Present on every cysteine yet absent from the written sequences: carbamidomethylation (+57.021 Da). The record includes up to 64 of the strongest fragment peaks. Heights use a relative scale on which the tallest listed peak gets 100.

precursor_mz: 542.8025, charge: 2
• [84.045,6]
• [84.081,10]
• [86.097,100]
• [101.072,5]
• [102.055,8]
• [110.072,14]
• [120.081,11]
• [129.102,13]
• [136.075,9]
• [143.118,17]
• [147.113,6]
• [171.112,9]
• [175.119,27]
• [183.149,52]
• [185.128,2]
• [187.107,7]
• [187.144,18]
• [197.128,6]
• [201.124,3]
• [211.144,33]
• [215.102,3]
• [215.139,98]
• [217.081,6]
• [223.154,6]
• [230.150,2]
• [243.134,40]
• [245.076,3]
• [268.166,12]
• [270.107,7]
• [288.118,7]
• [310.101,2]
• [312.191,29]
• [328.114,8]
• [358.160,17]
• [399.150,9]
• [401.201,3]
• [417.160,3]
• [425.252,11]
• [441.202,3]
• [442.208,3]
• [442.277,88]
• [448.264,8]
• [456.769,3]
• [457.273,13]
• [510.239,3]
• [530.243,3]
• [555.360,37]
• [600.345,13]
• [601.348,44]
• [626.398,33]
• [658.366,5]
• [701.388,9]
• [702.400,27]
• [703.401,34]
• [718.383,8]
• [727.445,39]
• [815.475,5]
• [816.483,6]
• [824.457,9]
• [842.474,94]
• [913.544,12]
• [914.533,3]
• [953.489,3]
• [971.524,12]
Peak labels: 175.119 y1+, 442.277 y4+, 555.360 y5+, 626.398 y6+, 727.445 y7+, 842.474 y8+, 243.134 b2+, 358.160 b3+, 530.243 b5+, 425.252 y4-NH3+, 824.457 y8-H2O+, 441.202 b4-H2O+, 215.139 a2+, 143.118 internal AV-CO, 171.112 internal AV, 183.149 internal LP-CO, 185.128 internal AL, 211.144 internal LP, 217.081 internal DT, 245.076 internal ED, 268.166 internal PAV, 270.107 internal DTA-H2O, 288.118 internal DTA, 401.201 internal DTAL, 417.160 internal EDTA, 84.045 immonium E-H2O, 86.097 immonium L/I, 102.055 immonium E
Possible sequences:
  LEDTALPAVR 99%
Precursor error: -1.8 ppm
Bonds covered: 6 of 9
Measured neutral mass: 1083.590 Da
Cleavage: one end was not made by the enzyme
Stretches of unproven order: L1-E2, P7-V9

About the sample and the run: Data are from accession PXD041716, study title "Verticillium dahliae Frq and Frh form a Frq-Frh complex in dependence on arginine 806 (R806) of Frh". The sample comes from Verticillium dahliae JR2. Sample conditions: strain: JR2; material: mycelium; medium: simulated xylem medium; time: 2 days; extract: GFP pull-down eluate. Proteins were subjected to digestion with trypsin. Recorded on Q Exactive HF. Processing: isotope clusters collapsed and converted to charge 1; other peaks left as measured.